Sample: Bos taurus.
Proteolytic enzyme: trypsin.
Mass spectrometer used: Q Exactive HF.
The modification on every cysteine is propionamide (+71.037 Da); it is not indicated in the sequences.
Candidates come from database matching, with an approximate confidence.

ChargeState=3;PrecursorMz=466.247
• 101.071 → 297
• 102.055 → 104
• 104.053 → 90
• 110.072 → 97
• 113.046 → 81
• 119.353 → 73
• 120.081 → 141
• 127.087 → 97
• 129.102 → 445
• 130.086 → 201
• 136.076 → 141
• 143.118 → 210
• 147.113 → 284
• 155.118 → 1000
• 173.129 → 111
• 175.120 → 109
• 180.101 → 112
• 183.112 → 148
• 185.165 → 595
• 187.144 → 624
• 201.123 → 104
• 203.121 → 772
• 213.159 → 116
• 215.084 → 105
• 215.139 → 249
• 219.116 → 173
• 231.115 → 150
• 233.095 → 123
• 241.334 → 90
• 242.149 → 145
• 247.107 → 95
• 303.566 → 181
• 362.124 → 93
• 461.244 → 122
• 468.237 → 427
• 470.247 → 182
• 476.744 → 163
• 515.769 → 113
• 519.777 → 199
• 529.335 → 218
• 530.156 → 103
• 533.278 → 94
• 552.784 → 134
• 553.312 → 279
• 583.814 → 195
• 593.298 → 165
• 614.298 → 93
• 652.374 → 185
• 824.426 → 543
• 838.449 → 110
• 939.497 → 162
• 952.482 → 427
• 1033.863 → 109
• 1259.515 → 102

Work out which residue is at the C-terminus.
That is lysine (K).

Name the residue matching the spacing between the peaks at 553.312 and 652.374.
Peak-to-peak difference 99.062; matches valine (V), residue mass 99.068.

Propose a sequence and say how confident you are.
VMTLQGDVSYRK
Estimated confidence: confident, 99%

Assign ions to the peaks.
- a2, 203.121
- y7, 824.426
- y1-H2O, 129.102
- y8-NH3 2+, 468.237
- y8, 952.482
- Imm-Q, 101.071
- y1, 147.113
- y4, 553.312
- y1-NH3, 130.086
- y10 2+, 583.814
- y5, 652.374
- y8 2+, 476.744
- b2, 231.115
- Imm-Y, 136.076
- Imm-M, 104.053

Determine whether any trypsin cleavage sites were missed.
The enzyme failed to cut after R11, giving a count of 1.